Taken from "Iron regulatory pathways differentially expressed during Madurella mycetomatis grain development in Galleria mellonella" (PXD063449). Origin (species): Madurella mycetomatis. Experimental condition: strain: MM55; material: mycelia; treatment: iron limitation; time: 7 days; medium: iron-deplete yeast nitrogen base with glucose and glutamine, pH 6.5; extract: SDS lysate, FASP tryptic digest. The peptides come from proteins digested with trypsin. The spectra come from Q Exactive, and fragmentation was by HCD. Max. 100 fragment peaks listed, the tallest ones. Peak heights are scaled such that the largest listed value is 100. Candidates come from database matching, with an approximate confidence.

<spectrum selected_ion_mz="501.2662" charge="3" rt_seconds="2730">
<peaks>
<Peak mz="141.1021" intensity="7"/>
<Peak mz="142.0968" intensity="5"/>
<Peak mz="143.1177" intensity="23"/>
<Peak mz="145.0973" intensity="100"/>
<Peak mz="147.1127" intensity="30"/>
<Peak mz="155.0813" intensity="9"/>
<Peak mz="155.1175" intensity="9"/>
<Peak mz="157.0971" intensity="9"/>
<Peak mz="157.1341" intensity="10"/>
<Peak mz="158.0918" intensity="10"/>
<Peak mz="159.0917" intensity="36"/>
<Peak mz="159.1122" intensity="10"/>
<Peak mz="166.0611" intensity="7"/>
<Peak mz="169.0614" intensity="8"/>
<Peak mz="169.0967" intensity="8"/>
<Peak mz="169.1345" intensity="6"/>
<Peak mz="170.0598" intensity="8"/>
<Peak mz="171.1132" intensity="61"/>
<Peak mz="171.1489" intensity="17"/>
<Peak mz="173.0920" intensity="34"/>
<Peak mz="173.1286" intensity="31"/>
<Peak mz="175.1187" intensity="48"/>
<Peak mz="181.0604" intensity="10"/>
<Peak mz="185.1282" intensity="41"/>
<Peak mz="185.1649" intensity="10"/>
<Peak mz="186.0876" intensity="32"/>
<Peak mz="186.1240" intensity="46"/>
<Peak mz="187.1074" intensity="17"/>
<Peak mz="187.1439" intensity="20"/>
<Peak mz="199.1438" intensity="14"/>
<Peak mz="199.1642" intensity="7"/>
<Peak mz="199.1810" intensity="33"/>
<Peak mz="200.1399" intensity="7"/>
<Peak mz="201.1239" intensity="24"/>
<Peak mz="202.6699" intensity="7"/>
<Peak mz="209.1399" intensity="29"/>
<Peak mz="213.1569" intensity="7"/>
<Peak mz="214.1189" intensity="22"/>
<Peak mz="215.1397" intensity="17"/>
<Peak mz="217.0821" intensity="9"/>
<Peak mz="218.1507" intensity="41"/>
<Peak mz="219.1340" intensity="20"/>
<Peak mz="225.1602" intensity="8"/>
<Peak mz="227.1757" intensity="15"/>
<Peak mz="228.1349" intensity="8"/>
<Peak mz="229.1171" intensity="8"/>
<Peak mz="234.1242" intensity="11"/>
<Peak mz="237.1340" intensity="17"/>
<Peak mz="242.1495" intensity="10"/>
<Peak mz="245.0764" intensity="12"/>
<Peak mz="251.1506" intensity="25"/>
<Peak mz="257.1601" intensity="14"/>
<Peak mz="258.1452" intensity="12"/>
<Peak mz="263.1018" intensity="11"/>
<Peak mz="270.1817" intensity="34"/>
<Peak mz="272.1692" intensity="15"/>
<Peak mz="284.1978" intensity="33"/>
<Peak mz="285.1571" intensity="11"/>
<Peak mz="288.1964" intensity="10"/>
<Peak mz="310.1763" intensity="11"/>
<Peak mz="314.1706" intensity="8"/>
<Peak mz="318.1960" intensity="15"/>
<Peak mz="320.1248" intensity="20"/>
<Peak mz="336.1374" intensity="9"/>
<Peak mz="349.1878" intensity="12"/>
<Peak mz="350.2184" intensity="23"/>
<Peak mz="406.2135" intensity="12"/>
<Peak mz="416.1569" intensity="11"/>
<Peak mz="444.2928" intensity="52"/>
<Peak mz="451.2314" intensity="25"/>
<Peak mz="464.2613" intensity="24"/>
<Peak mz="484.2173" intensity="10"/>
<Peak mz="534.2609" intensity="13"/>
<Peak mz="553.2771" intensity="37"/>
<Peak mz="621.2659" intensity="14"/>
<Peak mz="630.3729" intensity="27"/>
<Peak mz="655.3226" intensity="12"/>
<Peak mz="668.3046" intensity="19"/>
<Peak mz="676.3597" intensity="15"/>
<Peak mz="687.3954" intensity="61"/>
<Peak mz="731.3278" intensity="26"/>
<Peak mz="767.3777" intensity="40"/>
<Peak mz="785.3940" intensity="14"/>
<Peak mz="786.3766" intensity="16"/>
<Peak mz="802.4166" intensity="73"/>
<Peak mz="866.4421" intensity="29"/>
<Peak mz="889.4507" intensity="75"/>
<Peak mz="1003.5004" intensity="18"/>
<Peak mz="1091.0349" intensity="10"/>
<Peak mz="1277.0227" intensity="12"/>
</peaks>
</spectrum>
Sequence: TANVIHVVDFGMAK
Match probability: 0.99
PTMs: none
Formula: C67H108N18O19S
Matched intensity: 28%
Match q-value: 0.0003
Protein: non-specific serine/threonine protein kinase (MMYC01_208878, A0A175VTR5)
Location: 147-160
Organism: Madurella mycetomatis
Neutral mass: 1500.777 Da
Labelled peaks:
| m/z | ion |
|---|---|
| 145.0973 | a(2) |
| 147.1127 | y(1) |
| 155.0813 | b(2)-H2O |
| 173.0920 | b(2) |
| 200.1399 | y(2)-H2O |
| 201.1239 | y(2)-NH3 |
| 218.1507 | y(2) |
| 285.1571 | internal-ANV |
| 314.1706 | internal-VVD |
| 320.1248 | internal-DFG |
| 336.1374 | internal-FGM |
| 349.1878 | y(3) |
| 350.2184 | internal-VIH |
| 406.2135 | y(4) |
| 451.2314 | internal-HVVD |
| 464.2613 | internal-NVIH |
| 553.2771 | y(5) |
| 668.3046 | y(6) |
| 767.3777 | y(7) |
| 866.4421 | y(8) |
| 1003.5004 | y(9) |